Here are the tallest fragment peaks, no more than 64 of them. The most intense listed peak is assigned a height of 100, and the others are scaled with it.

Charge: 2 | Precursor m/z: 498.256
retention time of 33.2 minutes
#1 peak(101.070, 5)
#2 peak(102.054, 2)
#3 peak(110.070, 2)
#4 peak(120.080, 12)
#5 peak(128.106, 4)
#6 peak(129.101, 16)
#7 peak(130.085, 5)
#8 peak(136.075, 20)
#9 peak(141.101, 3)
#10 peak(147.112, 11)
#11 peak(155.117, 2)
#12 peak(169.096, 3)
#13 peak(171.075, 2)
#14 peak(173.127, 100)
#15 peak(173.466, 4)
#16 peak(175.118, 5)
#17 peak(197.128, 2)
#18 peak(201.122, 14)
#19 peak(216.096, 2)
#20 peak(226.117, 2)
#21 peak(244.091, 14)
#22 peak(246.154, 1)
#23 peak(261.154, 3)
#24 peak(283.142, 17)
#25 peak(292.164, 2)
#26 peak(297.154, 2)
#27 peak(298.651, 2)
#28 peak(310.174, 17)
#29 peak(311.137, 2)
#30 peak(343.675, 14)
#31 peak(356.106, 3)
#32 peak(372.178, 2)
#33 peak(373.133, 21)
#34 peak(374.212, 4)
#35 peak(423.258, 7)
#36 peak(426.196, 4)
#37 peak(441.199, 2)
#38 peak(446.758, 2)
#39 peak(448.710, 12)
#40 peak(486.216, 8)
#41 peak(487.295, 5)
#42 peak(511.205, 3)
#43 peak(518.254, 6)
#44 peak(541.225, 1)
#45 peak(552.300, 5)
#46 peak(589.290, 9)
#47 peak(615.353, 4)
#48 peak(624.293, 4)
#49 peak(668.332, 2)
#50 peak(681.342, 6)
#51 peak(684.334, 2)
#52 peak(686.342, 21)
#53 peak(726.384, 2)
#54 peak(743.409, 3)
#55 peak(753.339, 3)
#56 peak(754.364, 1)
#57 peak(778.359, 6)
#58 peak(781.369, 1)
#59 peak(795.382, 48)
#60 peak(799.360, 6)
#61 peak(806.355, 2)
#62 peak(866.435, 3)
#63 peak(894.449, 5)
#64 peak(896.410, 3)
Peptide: TVNEEIYK
How sure: 99%
Modified residues: none
Chemical formula: C44H70N10O16
Calculated mass: 994.4971 Da
Bond coverage: 7 of 7
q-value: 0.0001
Protein: Amine oxidase (ROHU_018650, A0A498N7T6)
Neutral mass: 994.497 Da
Order not fixed by the main ion series: none
Identified fragments: y1 = 147.112, y2 = 310.174, y3 = 423.258, y4 = 552.300, y5 = 681.342, y6 = 795.382, y7 = 894.449, b2 = 201.122, y1-18 = 129.101, y1-17 = 130.085, y2-18 = 292.164, y6-17 = 778.359, b3-18 = 297.154, b4-18 = 426.196, a2 = 173.127, int(NE-28) = 216.096, int(NE) = 244.091, int(NEE) = 373.133, int(NEEI) = 486.216, E immonium = 102.054, Y immonium = 136.075

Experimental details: In terms of species, the sample is from Labeo rohita. Recorded for this sample: material: intestine tissue; treatment: vehicle (PBS injection); time: 48 hours post infection. The peptides result from digestion with trypsin. The mass spectrometer used was Orbitrap Fusion, with HCD as the fragmentation method.